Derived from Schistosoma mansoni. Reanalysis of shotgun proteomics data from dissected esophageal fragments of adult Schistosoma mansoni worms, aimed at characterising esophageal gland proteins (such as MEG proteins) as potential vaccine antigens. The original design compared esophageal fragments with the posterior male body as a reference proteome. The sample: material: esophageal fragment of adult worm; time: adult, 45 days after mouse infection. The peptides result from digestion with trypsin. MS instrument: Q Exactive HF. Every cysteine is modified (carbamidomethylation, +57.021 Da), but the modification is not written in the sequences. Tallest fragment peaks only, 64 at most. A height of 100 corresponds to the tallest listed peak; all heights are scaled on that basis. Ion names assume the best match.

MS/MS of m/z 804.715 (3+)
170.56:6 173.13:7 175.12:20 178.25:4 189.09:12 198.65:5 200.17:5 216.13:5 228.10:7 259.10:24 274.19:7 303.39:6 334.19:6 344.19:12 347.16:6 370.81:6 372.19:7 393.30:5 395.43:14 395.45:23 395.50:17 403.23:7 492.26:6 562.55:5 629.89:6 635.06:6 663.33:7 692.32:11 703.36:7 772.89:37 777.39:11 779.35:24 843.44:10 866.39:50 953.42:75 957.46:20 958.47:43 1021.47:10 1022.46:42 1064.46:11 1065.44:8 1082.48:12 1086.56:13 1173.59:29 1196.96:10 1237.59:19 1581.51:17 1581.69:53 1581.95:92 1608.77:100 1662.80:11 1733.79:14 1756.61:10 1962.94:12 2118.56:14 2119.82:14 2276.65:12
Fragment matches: 175.12 -> y_1; 189.09 -> b_2; 228.10 -> b_3-H2O; 274.19 -> y_2; 334.19 -> internal PVH; 347.16 -> b_4; 403.23 -> y_3; 692.32 -> y_6; 777.39 -> b_8; 779.35 -> y_7; 866.39 -> y_8; 953.42 -> y_9; 1064.46 -> y_10-NH3
Peptide call: TSGTPVHPPQESLQSSSSSDEVR (90%)
Modified residues: none; Molecular formula: C98H158N30O41; Calculated mass: 2411.1201 Da; Intensity explained: 24%; Backbone bonds with an ion: 10 of 22; Protein's organism: Schistosoma mansoni; Observed mass: 2411.123 Da; Residues whose order the peaks leave open: T1-S2, G3-T4, P5-P8, P9-Q14, S18-D20